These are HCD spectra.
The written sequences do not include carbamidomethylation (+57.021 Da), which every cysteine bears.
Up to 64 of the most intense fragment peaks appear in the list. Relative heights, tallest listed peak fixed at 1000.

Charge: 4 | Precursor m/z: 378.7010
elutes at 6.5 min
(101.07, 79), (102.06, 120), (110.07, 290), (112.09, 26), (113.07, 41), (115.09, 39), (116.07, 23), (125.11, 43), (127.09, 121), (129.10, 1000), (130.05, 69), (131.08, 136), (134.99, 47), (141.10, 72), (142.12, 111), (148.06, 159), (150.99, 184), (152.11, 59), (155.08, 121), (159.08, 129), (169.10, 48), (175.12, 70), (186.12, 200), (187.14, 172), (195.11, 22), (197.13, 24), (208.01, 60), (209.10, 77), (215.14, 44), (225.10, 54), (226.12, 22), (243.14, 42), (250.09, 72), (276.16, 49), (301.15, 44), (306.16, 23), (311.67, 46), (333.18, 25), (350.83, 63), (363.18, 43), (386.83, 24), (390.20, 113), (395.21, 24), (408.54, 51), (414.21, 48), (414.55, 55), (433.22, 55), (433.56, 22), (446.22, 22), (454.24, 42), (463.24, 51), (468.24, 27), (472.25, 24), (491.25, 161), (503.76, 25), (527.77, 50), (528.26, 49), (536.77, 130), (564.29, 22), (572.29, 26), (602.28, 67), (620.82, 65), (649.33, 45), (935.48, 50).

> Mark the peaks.
148.06 y1 +E | 276.16 y2 +K | 333.18 y3 +G | 390.20 y4 +G | 491.25 y5 +T | 935.48 y9 | 468.24 y9^2 | 536.77 y10^2 +H | 572.29 y11^2 +A | 620.82 y12^2 +P | 414.21 y12^3 | 649.33 y13^2 +G | 433.22 y13^3 | 215.14 b2 +LT | 130.05 y1-H2O | 602.28 y6-NH3 | 301.15 y6-H2O^2 | 527.77 y10-H2O^2 | 528.26 y10-NH3^2 | 197.13 b2-H2O | 187.14 a2 | 226.12 int. GPA | 243.14 int. GGK | 306.16 int. PAH | 363.18 int. GPAH | 454.24 int. HSTK | 101.07 Q immonium | 102.06 E immonium | 110.07 H immonium | 414.55 y12^3 isotope

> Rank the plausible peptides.
LTGPAHSTKQTGGKE (prob. 99%)

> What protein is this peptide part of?
Protein TNT (C16orf82, Q7Z2V1), residues 203 to 217.

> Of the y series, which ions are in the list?
y1, y2, y3, y4, y5, y9, y10, y11, y12 and y13.

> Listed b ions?
b2.